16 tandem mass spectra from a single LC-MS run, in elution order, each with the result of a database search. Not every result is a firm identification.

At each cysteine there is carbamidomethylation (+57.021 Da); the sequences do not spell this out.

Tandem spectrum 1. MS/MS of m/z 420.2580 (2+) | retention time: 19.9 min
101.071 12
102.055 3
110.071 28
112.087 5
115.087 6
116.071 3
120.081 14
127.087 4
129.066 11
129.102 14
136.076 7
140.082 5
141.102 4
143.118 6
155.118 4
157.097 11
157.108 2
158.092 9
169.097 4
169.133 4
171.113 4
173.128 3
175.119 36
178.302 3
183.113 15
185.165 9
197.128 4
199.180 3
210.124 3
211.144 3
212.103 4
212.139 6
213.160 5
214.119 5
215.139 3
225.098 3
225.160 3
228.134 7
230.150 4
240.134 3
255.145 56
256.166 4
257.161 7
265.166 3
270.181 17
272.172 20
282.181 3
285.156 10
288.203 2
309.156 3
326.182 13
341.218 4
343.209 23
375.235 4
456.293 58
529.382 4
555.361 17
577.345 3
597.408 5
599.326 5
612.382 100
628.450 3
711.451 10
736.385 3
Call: GAVGVLAPR
Est. probability: 98%
Modifications: none
Theoretical neutral mass: 838.5025 Da
Precursor neutral mass: 838.501 Da
Assignments: 101.071 a2, 112.087 immonium R-NH3, 129.066 b2, 129.102 int VG-CO, 141.102 int AP-CO, 143.118 int AV-CO, 157.097 int VG, 157.108 y1-H2O, 158.092 y1-NH3, 169.097 int AP, 171.113 int AV, 175.119 y1, 185.165 int VL-CO, 210.124 b3-H2O, 213.160 int VL, 228.134 b3, 255.145 y2-NH3, 256.166 int VGV, 257.161 a4, 270.181 int GVL, 272.172 y2, 282.181 int LAP, 285.156 b4, 326.182 y3-NH3, 341.218 int GVLA, 343.209 y3, 456.293 y4, 555.361 y5, 612.382 y6, 711.451 y7

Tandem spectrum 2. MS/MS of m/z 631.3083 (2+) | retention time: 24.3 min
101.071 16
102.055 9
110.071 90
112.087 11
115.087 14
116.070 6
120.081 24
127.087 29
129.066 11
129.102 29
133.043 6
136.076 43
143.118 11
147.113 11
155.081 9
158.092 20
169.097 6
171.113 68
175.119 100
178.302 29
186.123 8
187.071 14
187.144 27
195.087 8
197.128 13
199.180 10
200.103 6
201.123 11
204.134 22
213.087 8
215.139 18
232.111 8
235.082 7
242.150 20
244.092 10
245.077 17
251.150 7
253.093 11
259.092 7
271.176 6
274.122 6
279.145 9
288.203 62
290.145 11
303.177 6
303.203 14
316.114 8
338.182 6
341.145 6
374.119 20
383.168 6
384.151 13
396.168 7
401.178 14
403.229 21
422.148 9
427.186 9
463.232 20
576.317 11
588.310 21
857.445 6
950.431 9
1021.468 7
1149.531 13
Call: IGAADEELCVGK
Est. probability: 98%
Modifications: only the fixed ones
Theoretical neutral mass: 1260.6020 Da
Precursor neutral mass: 1260.602 Da
Assignments: 102.055 immonium E, 129.102 y1-H2O, 133.043 immonium C(cam), 143.118 a2, 147.113 y1, 171.113 b2, 186.123 y2-H2O, 204.134 y2, 242.150 b3, 303.203 y3, 463.232 y4, 576.317 y5

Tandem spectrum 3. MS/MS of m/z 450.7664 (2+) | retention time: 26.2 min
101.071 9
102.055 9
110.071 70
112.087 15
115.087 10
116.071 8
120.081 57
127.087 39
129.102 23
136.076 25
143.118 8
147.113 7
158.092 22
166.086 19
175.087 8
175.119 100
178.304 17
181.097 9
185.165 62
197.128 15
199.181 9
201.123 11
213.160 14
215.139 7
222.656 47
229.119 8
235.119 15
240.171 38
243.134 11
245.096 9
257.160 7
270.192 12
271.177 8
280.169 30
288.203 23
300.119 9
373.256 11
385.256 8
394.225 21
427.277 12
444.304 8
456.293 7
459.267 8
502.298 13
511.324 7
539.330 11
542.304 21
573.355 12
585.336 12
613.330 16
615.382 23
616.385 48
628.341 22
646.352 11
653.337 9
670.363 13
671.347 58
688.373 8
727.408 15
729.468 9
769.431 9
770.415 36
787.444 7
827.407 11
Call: LVEDRLR
Est. probability: 55%
Close rivals: VLEDRLR, 15%
Two adjacent residues could be the other way round.
Precursor neutral mass: 899.518 Da
Assignments (top candidate): 102.055 immonium E, 112.087 immonium R-NH3, 158.092 y1-NH3, 175.119 y1, 185.165 a2, 213.160 b2, 270.192 y2-H2O, 271.177 y2-NH3, 280.169 y4++, 288.203 y2, 394.225 y6++, 427.277 y3-NH3, 444.304 y3, 542.304 y4-NH3, 585.336 a5, 613.330 b5, 670.363 y5-H2O, 671.347 y5-NH3, 688.373 y5, 769.431 y6-H2O, 770.415 y6-NH3, 787.444 y6

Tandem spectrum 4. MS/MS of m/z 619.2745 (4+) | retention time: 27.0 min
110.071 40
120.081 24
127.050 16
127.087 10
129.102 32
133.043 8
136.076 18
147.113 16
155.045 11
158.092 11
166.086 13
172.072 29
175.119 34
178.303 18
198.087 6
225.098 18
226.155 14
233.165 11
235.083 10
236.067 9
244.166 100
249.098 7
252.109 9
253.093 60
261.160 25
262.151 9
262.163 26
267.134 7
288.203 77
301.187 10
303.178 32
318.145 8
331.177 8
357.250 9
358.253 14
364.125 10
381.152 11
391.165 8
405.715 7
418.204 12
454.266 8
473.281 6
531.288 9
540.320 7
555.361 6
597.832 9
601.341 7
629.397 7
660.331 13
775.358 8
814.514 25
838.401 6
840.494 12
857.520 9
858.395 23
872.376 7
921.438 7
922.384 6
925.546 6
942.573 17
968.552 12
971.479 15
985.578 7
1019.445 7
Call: GNAGSCKDGGNAVNHLM(+15.99)DELDAGR
Est. probability: 90%
Modifications: oxidation on M17
Theoretical neutral mass: 2473.0710 Da
Precursor neutral mass: 2473.069 Da
Assignments: 110.071 immonium H, 133.043 immonium C(cam), 155.045 b2-NH3, 158.092 y1-NH3, 172.072 b2, 175.119 y1, 225.098 b3-H2O, 303.178 y3, 418.204 y4, 531.288 y5, 660.331 y6, 775.358 y7, 858.395 y8-CH4SO, 971.479 y9-CH4SO

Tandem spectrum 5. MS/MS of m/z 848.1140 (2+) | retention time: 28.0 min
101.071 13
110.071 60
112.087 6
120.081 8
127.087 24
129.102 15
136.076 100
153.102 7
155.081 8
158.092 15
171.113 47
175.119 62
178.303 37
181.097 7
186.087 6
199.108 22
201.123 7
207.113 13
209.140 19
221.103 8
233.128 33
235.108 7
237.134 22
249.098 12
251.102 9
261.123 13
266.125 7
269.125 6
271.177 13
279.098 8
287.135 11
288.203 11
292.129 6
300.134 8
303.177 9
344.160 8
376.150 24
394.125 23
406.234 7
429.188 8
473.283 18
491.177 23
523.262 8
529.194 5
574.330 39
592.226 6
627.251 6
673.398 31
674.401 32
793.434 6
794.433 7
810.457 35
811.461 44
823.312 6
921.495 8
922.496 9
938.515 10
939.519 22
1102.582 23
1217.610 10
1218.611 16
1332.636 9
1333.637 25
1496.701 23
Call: not identified
Precursor neutral mass: 1694.213 Da
Seems to contain ions of: TPYDDYQHVTGQLR (2+, m/z 846.90): 175.119 y1, 199.108 b2, 288.203 y2, 473.283 y4, 574.330 y5, 592.226 b5, 673.398 y6, 810.457 y7, 938.515 y8

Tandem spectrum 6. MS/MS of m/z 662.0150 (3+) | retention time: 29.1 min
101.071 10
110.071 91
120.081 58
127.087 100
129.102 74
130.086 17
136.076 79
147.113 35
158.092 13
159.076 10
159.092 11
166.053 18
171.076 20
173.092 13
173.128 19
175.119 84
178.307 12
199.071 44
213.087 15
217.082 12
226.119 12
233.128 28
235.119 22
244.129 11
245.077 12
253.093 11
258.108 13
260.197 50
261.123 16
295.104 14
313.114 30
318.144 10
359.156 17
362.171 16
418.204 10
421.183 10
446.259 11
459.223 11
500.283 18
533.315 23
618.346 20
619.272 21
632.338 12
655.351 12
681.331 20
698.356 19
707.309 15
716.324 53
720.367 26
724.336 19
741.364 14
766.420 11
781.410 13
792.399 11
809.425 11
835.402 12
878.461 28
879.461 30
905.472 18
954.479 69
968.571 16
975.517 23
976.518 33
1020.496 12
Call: no confident match
Precursor neutral mass: 1983.023 Da

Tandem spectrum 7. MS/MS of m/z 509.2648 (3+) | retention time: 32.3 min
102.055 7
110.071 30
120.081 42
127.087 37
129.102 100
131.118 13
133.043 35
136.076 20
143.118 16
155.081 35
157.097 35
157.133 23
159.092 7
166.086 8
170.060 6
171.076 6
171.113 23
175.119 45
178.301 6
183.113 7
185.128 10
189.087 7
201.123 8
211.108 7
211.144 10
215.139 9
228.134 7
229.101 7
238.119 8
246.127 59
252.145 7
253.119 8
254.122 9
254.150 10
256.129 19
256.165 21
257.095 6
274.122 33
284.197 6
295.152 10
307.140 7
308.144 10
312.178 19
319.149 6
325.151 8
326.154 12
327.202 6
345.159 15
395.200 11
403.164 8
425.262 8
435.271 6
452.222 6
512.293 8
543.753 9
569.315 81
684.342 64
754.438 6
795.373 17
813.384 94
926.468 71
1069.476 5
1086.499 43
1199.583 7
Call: GVVALCLEDGSIHR
Est. probability: 99%
Modifications: only the fixed ones
Theoretical neutral mass: 1524.7719 Da
Precursor neutral mass: 1524.773 Da
Assignments: 102.055 immonium E, 110.071 immonium H, 129.102 a2, 133.043 immonium C(cam), 143.118 int VA-CO, 157.097 b2, 157.133 int AL-CO, 171.113 int VA, 175.119 y1, 183.113 int SI-H2O, 185.128 int AL, 201.123 int SI, 246.127 int LC-CO, 256.165 b3, 274.122 int LC, 284.197 int VAL, 295.152 y2-NH3, 312.178 y2, 327.202 b4, 345.159 int ALC, 395.200 int GSIH, 403.164 int CLE, 425.262 y3, 512.293 y4, 543.753 y9++, 569.315 y5, 684.342 y6, 795.373 y7-H2O, 813.384 y7, 926.468 y8, 1069.476 y9-NH3, 1086.499 y9, 1199.583 y10

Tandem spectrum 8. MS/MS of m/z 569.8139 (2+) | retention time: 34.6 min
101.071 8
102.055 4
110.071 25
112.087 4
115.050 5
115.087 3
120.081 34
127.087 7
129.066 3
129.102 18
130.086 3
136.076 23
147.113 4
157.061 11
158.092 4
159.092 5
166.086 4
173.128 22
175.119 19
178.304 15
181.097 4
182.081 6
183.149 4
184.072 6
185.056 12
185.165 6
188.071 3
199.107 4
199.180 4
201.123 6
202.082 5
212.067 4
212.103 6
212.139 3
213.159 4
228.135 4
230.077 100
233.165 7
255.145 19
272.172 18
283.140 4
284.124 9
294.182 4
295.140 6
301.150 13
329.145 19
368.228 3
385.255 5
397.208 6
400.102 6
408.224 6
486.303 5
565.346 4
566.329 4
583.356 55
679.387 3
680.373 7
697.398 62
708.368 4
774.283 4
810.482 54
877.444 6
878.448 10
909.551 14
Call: AGEALAPPVSAR
Est. probability: 60%
Precursor neutral mass: 1137.613 Da
Assignments: 101.071 a2, 102.055 immonium E, 112.087 immonium R-NH3, 129.066 b2, 158.092 y1-NH3, 175.119 y1, 294.182 int PPV, 301.150 a4, 329.145 b4, 679.387 y7-H2O, 680.373 y7-NH3, 697.398 y7, 810.482 y8

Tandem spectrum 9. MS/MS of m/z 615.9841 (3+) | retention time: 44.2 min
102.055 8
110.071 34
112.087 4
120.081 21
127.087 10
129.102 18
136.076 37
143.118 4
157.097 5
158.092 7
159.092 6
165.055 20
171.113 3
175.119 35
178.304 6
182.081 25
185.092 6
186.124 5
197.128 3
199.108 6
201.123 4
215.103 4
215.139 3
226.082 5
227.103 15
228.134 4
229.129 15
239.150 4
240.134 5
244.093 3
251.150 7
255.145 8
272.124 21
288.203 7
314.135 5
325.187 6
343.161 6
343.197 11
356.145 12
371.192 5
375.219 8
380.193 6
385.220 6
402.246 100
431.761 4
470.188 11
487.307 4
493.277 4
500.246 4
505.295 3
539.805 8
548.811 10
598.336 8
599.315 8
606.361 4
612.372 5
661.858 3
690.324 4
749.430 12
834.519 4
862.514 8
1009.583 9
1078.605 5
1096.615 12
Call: unassigned
Precursor neutral mass: 1844.930 Da

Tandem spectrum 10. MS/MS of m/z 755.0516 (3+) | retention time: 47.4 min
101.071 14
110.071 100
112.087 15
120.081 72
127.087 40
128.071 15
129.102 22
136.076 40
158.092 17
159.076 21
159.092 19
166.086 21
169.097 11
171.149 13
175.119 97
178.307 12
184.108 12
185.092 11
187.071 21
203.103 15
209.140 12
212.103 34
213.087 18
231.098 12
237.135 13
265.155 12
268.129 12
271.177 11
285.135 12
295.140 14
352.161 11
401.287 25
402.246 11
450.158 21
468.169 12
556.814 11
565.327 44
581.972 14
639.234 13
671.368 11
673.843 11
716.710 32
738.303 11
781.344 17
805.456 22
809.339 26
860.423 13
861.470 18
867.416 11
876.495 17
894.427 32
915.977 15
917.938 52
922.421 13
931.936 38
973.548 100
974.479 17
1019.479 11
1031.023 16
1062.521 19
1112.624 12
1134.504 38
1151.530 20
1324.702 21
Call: TTQQYANEERLIREENLR
Est. probability: 60%
Precursor neutral mass: 2262.133 Da
Assignments: 101.071 immonium Q, 112.087 immonium R-NH3, 136.076 immonium Y, 158.092 y1-NH3, 175.119 y1, 185.092 b2-H2O, 203.103 b2, 271.177 y2-NH3, 402.246 y3, 1031.023 y16++

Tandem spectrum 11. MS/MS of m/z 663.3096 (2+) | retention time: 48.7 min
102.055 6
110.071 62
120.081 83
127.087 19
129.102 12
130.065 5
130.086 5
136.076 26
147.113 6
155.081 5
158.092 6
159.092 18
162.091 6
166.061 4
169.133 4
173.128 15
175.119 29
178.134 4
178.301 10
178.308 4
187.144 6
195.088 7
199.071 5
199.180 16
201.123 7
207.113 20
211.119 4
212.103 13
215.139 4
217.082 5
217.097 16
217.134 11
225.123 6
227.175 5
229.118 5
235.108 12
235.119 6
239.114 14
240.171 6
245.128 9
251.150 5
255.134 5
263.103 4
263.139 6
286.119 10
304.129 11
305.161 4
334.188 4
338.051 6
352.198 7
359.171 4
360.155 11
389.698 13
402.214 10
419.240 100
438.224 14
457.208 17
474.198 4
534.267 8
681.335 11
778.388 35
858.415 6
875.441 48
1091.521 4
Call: FSSEPPFDPFR
Est. probability: 98%
Modifications: none
Theoretical neutral mass: 1324.6088 Da
Precursor neutral mass: 1324.605 Da
Assignments: 102.055 immonium E, 120.081 immonium F, 158.092 y1-NH3, 175.119 y1, 199.071 int SE-H2O, 207.113 a2, 217.082 int SE, 217.097 b2-H2O, 217.134 int PF-CO, 235.108 b2, 245.128 int PF, 263.103 int FD, 304.129 b3-H2O, 305.161 y2-NH3, 360.155 int PFD, 389.698 y6++, 402.214 y3-NH3, 419.240 y3, 438.224 y7++, 457.208 int PPFD, 534.267 y4, 681.335 y5, 778.388 y6, 858.415 y7-NH3, 875.441 y7, 1091.521 y9

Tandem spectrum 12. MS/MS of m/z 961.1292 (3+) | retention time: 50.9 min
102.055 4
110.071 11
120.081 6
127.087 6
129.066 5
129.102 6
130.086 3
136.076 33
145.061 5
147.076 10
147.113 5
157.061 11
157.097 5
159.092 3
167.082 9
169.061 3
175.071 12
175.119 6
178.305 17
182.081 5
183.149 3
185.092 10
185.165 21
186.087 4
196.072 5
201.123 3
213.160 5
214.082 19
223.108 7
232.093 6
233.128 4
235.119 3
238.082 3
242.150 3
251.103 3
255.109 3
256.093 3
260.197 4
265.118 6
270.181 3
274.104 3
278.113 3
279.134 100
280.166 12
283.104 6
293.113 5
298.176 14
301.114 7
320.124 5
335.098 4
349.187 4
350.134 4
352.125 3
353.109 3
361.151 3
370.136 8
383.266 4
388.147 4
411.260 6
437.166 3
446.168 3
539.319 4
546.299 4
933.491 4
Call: unidentified
Precursor neutral mass: 2880.366 Da

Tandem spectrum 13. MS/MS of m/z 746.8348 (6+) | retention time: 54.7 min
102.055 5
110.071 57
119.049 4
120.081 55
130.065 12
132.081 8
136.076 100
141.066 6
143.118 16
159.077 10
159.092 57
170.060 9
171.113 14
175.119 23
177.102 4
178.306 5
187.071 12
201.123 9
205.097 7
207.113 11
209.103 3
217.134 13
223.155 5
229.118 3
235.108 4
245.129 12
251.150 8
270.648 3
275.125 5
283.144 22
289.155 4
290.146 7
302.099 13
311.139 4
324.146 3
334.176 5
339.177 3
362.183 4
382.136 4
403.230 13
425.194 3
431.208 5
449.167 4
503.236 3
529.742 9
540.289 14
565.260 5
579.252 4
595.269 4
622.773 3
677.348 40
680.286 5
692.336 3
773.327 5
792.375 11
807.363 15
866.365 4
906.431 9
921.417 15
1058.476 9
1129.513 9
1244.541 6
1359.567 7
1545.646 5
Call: VAYFGEDIGM(+15.99)NTHHVTWHLEFPFWWDDAHEDHHIDR
Est. probability: 90%
Modifications: oxidation on M10
Theoretical neutral mass: 4474.9668 Da
Precursor neutral mass: 4474.965 Da
Assignments: 102.055 immonium E, 110.071 immonium H, 120.081 immonium F, 136.076 immonium Y, 143.118 a2, 159.077 int GE-CO, 159.092 immonium W, 171.113 b2, 175.119 y1, 177.102 int FG-CO, 187.071 int GE, 201.123 int VT, 205.097 int FG, 207.113 int AY-CO, 209.103 int AH, 217.134 int FP-CO, 223.155 int HL-CO, 229.118 int DI, 235.108 int AY, 245.129 int FP, 251.150 int HL, 270.648 y4++, 275.125 int HH, 283.144 int YF-CO, 290.146 y2, 302.099 int GED, 311.139 int YF, 324.146 int WH, 334.176 b3, 339.177 y5++, 382.136 int HED, 403.230 y3, 425.194 int TWH, 431.208 int PFW, 449.167 int FGED, 503.236 int DHHI, 529.742 y8++, 540.289 y4, 565.260 y9++, 622.773 y10++, 677.348 y5, 680.286 y11++, 773.327 y12++, 792.375 y6, 866.365 y13++, 921.417 y7, 1058.476 y8, 1129.513 y9, 1244.541 y10, 1359.567 y11, 1545.646 y12

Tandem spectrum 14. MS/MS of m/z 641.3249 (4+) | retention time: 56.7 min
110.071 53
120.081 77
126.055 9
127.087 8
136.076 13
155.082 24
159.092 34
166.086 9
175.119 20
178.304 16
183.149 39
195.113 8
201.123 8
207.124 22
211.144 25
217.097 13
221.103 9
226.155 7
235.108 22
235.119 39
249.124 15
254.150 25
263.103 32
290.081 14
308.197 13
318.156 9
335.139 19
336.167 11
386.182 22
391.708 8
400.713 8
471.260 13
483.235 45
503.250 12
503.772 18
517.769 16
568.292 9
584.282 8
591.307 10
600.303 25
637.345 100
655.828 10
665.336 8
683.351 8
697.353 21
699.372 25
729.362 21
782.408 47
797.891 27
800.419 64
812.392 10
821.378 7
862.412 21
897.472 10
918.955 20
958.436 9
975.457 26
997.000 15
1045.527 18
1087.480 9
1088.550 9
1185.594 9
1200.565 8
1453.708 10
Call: FDLPPGVLEHFETATRDPAFFR
Est. probability: 99%
Modifications: none
Theoretical neutral mass: 2561.2703 Da
Precursor neutral mass: 2561.270 Da
Assignments: 110.071 immonium H, 120.081 immonium F, 175.119 y1, 235.108 a2, 254.150 int PGV, 263.103 b2, 308.197 int LPP, 591.307 y10++, 637.345 y5, 655.828 y11++, 697.353 y18+++, 729.362 y12++, 797.891 y13++, 862.412 y14++, 918.955 y15++, 997.000 y17++, 1045.527 y18++

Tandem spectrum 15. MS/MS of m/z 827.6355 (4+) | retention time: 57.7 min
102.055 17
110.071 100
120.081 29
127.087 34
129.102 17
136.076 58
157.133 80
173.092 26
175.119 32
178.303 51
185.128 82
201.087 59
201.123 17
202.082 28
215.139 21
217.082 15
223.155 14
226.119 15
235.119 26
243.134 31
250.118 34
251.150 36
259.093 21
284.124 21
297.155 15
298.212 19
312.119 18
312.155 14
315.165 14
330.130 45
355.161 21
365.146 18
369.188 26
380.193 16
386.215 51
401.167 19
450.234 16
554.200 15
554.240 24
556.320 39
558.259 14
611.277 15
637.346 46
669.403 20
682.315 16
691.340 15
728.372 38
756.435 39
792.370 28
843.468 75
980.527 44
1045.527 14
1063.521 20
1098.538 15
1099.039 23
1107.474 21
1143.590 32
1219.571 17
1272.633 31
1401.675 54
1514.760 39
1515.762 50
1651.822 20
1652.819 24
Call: LSNYLDPVDELHWDDVISEGFAPHTM(+15.99)YK
Est. probability: 60%
Precursor neutral mass: 3306.513 Da
Assignments: 102.055 immonium E, 110.071 immonium H, 120.081 immonium F, 129.102 y1-H2O, 136.076 immonium Y, 201.123 b2, 297.155 b3-H2O, 315.165 b3, 558.259 y4, 728.372 y6-CH4SO, 792.370 y6, 1219.571 y11-CH4SO

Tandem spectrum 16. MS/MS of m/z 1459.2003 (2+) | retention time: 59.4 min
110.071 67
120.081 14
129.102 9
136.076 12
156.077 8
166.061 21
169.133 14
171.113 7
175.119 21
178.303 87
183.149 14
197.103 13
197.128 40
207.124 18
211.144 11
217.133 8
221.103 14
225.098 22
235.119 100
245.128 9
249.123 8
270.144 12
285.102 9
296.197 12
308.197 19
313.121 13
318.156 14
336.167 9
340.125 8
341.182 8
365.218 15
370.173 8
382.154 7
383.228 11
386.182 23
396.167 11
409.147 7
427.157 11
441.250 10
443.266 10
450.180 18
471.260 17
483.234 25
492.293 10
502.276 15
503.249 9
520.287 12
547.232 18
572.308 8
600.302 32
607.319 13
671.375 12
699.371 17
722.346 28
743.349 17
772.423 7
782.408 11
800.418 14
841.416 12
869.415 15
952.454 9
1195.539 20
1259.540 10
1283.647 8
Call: not identified
Precursor neutral mass: 2916.386 Da

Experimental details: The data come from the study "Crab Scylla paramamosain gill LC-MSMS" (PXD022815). Species sampled: Scylla paramamosain. The protease here was trypsin. Mass spectrometer: Orbitrap Fusion Lumos. Fragmentation method: HCD.